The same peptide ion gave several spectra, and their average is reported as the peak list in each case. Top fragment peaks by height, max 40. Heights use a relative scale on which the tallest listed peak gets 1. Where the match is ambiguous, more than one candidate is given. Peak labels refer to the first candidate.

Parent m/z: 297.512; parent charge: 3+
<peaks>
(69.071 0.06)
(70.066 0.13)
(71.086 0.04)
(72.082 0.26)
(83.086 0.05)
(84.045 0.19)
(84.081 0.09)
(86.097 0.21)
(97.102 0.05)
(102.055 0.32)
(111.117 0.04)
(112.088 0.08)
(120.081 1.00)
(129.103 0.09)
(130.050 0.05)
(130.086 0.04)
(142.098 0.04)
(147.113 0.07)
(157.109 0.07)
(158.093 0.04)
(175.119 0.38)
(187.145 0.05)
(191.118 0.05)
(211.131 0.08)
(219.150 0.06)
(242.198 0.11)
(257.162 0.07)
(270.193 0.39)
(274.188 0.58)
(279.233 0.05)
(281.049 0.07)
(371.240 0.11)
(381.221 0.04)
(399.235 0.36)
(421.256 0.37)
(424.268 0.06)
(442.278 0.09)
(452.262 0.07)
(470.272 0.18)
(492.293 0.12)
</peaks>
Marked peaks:
- 175.119: y1 +R
- 274.188: y2 +V
- 421.256: y3 +F
- 211.131: y3(2+)
- 492.293: y4 +A
- 270.193: b2 +RL
- 399.235: b3 +E
- 470.272: b4 +A
- 157.109: y1-H2O
- 158.093: y1-NH3
- 257.162: y2-NH3
- 381.221: b3-H2O
- 191.118: b3-H2O(2+)
- 452.262: b4-H2O
- 242.198: a2
- 371.240: a3
- 442.278: a4
- 72.082: Imm-V
- 84.045: Imm-E-H2O
- 86.097: Imm-L/I
- 102.055: Imm-E
- 112.088: Imm-R-NH3
- 120.081: Imm-F
Sequence: RLEAFVR, probability 99%
Modified residues: none
Molecular formula: C40H67N13O10
Backbone bonds with an ion: 5 of 6
Order taken from the database: R1-L2

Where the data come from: The analysed material came from Escherichia coli. The peptide ions were fragmented by HCD.